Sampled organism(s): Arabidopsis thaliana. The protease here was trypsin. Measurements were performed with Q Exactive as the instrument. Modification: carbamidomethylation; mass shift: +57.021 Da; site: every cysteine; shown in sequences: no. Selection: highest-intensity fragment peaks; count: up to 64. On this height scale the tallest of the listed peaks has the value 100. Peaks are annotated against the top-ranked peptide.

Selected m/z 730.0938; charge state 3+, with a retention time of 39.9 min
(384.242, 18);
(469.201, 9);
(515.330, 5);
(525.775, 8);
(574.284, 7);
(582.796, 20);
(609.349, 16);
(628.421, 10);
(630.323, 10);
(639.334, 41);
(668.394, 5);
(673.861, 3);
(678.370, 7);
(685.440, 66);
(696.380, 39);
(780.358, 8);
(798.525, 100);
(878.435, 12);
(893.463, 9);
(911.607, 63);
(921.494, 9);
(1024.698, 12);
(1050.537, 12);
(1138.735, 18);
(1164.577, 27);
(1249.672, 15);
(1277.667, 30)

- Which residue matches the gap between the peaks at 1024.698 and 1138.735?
  Gap of 114.037 observed, consistent with residue mass 114.043 for asparagine (N).

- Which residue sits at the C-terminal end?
  R, arginine.

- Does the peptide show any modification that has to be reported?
  No, nothing to report.

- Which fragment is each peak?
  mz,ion
515.330,y4
628.421,y5 +L
685.440,y6 +G
798.525,y7 +L
911.607,y8 +I
1024.698,y9 +L
1138.735,y10 +N
384.242,b3 +NRI
609.349,b5 +PQ
696.380,b6 +S
921.494,b8 +PQ
1050.537,b9 +E
525.775,b9++
1164.577,b10 +N
582.796,b10++
1277.667,b11 +L
639.334,b11++
678.370,b6-H2O
574.284,b10-NH3++
630.323,b11-H2O++
1249.672,a11

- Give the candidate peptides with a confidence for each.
  NRIPQSPQENLILGLNLLR [very high, 99%]

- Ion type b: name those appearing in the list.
  b3, b5, b6, b8, b9, b10 and b11.

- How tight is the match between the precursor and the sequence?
  With a calculated m/z of 730.0902, the error comes to +4.9 ppm.

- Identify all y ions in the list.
  y4, y5, y6, y7, y8, y9 and y10.